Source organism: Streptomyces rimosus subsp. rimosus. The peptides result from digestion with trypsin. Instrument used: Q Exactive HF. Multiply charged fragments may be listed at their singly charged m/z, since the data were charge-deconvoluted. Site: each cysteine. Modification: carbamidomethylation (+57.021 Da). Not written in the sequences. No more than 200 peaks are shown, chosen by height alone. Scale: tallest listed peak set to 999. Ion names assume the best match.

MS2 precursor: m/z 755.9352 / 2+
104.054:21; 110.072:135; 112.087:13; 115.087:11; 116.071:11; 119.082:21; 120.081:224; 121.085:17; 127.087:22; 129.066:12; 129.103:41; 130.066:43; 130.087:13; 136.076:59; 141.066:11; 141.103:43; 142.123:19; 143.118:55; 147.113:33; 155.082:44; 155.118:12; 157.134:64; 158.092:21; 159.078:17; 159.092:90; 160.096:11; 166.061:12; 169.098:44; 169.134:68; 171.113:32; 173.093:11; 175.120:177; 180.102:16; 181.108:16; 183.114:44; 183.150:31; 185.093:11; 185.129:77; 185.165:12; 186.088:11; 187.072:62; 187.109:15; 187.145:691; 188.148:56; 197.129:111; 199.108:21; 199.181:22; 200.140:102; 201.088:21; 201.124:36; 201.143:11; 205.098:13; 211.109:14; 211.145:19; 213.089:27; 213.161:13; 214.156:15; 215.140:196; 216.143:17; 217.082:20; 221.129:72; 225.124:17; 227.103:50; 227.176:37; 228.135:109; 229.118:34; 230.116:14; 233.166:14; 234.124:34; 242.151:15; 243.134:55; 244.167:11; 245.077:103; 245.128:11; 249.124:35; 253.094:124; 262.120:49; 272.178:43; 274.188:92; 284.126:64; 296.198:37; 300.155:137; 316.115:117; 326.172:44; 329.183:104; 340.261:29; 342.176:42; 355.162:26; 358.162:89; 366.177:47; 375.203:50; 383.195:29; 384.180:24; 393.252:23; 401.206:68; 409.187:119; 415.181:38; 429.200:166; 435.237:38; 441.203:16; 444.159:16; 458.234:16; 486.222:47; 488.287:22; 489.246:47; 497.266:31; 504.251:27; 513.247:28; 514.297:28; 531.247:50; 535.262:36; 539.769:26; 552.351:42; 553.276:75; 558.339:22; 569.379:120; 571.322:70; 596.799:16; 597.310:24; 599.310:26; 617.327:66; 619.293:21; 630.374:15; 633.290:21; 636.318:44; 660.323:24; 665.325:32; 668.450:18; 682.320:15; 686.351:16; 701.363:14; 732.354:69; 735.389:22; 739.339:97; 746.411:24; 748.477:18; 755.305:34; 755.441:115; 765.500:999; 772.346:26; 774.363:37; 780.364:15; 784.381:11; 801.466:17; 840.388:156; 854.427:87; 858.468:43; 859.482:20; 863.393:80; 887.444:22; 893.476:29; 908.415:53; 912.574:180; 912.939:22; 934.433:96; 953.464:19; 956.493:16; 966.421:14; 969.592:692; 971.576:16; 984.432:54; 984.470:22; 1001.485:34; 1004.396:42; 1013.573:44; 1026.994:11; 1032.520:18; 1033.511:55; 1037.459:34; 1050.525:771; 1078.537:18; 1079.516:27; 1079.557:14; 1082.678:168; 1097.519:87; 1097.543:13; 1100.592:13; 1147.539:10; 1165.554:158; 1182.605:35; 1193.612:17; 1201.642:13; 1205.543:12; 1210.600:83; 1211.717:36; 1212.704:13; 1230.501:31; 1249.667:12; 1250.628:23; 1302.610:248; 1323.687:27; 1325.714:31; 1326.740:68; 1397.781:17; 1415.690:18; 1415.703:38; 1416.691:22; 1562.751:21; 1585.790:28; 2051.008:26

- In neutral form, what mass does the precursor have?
  A neutral mass of 1509.856 Da follows from (m/z − 1.00728) × 2.

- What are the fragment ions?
  175.120 y1, 274.188 y2, 569.379 y5, 668.450 y6, 765.500 y7, 912.574 y8, 969.592 y9, 1082.678 y10, 1211.717 y11, 1326.740 y12, 1397.781 y13, 185.129 b2, 300.155 b3, 429.200 b4, 599.310 b6, 158.092 y1-NH3, 552.351 y5-NH3, 748.477 y7-NH3, 157.134 a2, 401.206 a4, 296.198 int VPV, 316.115 int ADE, 358.162 int DEL, 393.252 int PVPV, 415.181 int DELG, 112.087 immonium R-NH3, 120.081 immonium F, 121.085 immonium F 13C

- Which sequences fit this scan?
  IADELGFPVPVVVR (confident, 99%)

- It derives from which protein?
  DUF1697 domain-containing protein (SRIMR7_31275, A0ABY3Z923), residues 65 to 78.

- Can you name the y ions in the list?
  y1, y2, y5, y6, y7, y8, y9, y10, y11, y12 and y13.

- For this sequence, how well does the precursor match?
  The m/z calculates to 755.9350, so the error is +0.2 ppm.

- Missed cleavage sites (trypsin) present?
  Count: 0.